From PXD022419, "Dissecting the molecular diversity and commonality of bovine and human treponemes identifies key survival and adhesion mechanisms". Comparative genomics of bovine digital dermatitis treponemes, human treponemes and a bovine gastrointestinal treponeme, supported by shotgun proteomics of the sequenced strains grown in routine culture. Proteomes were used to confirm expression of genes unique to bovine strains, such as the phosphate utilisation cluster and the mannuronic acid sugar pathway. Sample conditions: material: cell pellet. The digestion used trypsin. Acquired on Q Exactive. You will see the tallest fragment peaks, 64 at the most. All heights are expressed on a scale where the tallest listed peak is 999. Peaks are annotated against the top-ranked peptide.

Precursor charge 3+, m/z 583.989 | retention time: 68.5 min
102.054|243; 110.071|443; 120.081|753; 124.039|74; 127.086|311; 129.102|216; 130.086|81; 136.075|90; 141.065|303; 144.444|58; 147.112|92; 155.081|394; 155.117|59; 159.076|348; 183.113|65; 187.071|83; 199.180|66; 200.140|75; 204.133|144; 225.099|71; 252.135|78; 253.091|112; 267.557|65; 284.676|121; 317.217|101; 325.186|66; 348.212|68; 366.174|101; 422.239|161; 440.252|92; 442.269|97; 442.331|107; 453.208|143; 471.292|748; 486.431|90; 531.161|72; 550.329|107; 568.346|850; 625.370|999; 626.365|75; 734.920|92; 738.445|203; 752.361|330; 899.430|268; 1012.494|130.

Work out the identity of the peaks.
147.112 y1 +K, 204.133 y2 +G, 317.217 y3 +L, 471.292 y5 +PG, 568.346 y6 +P, 284.676 y6^2, 625.370 y7 +G, 738.445 y8 +I, 187.071 b2 +GE, 752.361 b7, 899.430 b8 +F, 1012.494 b9 +L, 129.102 y1-H2O, 130.086 y1-NH3, 159.076 a2, 127.086 internal-GP-CO, 155.081 internal-GP, 225.099 internal-DH-CO, 252.135 internal-GPP, 253.091 internal-DH, 325.186 internal-PGLG, 366.174 internal-LDH, 422.239 internal-PPGLG, 453.208 internal-SLDH, 102.054 immonium E, 110.071 immonium H, 120.081 immonium F

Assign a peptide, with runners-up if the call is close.
GESLDHLFLIGPPGLGK (high)

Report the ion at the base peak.
That peak, m/z 625.370, is y7: the last 7 residues (GPPGLGK), charge 1+.

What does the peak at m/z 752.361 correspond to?
m/z 752.361: b7, the first 7 residues (GESLDHL), charge 1+.

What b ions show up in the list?
b2, b7, b8 and b9.

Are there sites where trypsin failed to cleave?
There are none.